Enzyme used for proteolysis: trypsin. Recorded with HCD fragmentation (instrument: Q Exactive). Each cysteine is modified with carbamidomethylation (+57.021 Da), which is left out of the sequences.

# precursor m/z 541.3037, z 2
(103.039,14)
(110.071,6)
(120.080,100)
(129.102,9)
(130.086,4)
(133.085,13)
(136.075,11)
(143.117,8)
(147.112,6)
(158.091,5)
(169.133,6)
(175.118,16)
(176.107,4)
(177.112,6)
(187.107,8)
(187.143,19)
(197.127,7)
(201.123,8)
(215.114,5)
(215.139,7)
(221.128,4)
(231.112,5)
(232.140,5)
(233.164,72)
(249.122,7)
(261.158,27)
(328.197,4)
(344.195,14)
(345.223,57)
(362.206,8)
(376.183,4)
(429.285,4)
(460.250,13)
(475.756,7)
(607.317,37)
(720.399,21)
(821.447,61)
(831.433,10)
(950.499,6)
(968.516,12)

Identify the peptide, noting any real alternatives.
IFTLFDLGR
Estimated confidence: 0.99

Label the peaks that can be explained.
120.080 -> immonium F | 158.091 -> y1-NH3 | 175.118 -> y1 | 187.143 -> internal TL-CO | 197.127 -> internal TL-H2O | 215.114 -> y2-NH3 | 215.139 -> internal TL | 221.128 -> internal FT-CO | 231.112 -> internal FT-H2O | 232.140 -> y2 | 233.164 -> a2 | 249.122 -> internal FT | 261.158 -> b2 | 328.197 -> y3-NH3 | 344.195 -> b3-H2O | 345.223 -> y3 | 362.206 -> b3 | 376.183 -> internal LFD | 460.250 -> y4 | 475.756 -> y8-H2O++ | 607.317 -> y5 | 720.399 -> y6 | 821.447 -> y7 | 950.499 -> y8-H2O | 968.516 -> y8

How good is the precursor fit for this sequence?
Compared with the calculated m/z (541.3057), the error amounts to -3.6 ppm.

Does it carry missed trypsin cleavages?
No, none.

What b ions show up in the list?
b2 and b3.

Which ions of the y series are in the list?
y1, y2, y3, y4, y5, y6, y7 and y8.